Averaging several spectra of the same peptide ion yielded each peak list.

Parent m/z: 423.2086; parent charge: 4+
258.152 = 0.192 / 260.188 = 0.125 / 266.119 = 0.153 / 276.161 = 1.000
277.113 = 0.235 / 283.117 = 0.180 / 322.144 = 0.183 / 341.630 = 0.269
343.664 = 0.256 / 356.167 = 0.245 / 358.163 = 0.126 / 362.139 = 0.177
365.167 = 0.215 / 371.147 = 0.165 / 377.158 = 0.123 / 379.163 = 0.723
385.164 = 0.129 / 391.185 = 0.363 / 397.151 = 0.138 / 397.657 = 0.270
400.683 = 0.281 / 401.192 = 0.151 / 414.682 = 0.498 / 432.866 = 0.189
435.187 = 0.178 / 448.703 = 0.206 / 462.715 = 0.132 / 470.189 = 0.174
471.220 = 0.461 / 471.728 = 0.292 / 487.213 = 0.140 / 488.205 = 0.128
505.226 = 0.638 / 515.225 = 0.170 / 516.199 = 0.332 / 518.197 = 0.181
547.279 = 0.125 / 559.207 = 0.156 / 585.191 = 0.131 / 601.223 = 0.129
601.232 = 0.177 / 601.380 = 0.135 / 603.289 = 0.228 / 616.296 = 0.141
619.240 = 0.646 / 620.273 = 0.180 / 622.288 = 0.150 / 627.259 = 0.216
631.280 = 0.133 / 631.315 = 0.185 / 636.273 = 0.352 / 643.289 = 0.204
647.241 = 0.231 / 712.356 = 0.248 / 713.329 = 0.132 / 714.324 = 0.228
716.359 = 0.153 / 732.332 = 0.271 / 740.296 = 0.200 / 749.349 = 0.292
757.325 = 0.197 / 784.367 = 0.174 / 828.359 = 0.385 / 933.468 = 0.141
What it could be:
#1 NPVHN(deam)GHALLMNDTR (confidence 0.90)
#2 N(deam)PVHNGHALLMNDTR (confidence 0.10)
Formula: C70H112N24O23S | Theoretical neutral mass: 1688.8053 Da | Share of listed intensity explained: 49% | Bonds covered: 8 of 14 | Residues whose order the peaks leave open: N1-G6, T14-R15
Assignments, assuming the first:
258.152  y(2)-H2O+
266.119  int. GHA
276.161  y(2)+
379.163  b(7)++
391.185  y(3)+
414.682  b(8)++
462.715  b(9)-NH3++
471.220  b(9)++
471.728  b(9)++ M+1
487.213  y(4)-H2O+
488.205  y(4)-NH3+
505.226  y(4)+
619.240  y(5)-NH3+
620.273  b(6)+
636.273  y(5)+
643.289  int. PVHN(deam)GH
732.332  y(6)-NH3+
740.296  b(7)-NH3+
749.349  y(6)+
757.325  b(7)+
828.359  b(8)+
933.468  y(8)+

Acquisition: This sample is of Zea mays origin. Fragmentation technique: CID.